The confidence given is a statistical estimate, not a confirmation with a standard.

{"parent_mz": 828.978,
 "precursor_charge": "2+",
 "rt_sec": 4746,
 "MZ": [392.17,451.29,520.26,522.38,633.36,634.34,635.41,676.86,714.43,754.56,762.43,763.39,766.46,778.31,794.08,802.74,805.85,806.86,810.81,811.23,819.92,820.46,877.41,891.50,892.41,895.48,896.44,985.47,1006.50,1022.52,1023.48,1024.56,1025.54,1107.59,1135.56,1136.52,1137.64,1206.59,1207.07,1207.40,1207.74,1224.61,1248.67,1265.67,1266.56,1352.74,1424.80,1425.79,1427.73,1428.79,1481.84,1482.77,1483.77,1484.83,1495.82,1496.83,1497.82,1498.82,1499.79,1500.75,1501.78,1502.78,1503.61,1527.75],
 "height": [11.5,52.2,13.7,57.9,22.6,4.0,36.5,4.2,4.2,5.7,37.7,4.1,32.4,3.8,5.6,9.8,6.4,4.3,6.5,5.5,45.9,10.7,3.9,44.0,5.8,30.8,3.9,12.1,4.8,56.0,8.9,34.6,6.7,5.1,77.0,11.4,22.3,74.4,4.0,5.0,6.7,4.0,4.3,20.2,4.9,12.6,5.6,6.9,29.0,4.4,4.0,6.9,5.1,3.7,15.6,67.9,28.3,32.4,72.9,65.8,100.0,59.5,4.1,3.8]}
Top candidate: (+304.21)-SQLEEMLAK(+304.21)
Certainty: 99%
Not ruled out: none
Elemental formula: C60[13C]14H127N13[15N]4O22S
Calculated monoisotopic mass: 1655.9413 Da
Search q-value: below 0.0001
Measured neutral mass: 1655.941 Da
Stretches of unproven order: none
Interpreted peaks:
| m/z | ion |
|---|---|
| 392.17 | b1 |
| 451.29 | y1 |
| 520.26 | b2 |
| 522.38 | y2 |
| 633.36 | b3 |
| 634.34 | b3 isotope |
| 635.41 | y3 |
| 762.43 | b4 |
| 763.39 | b4 isotope |
| 766.46 | y4 |
| 819.92 | p-H2O++ |
| 877.41 | y5-H2O |
| 891.50 | b5 |
| 892.41 | b5 isotope |
| 895.48 | y5 |
| 896.44 | y5 isotope |
| 1006.50 | y6-H2O |
| 1022.52 | b6 |
| 1023.48 | b6 isotope |
| 1024.56 | y6 |
| 1025.54 | y6 isotope |
| 1107.59 | a7 |
| 1135.56 | b7 |
| 1136.52 | b7 isotope |
| 1137.64 | y7 |
| 1206.59 | b8 |
| 1248.67 | y8-NH3 |
| 1265.67 | y8 |
| 1266.56 | y8 isotope |

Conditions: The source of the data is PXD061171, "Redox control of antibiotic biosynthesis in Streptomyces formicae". The sample is from Streptomyces formicae. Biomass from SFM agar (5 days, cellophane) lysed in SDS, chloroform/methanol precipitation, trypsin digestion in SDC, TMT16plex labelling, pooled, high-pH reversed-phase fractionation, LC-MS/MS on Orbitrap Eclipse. Cleavage enzyme: trypsin. Acquisition: CID on Orbitrap Eclipse. MS2 resolution: low (0.5 m/z tolerance).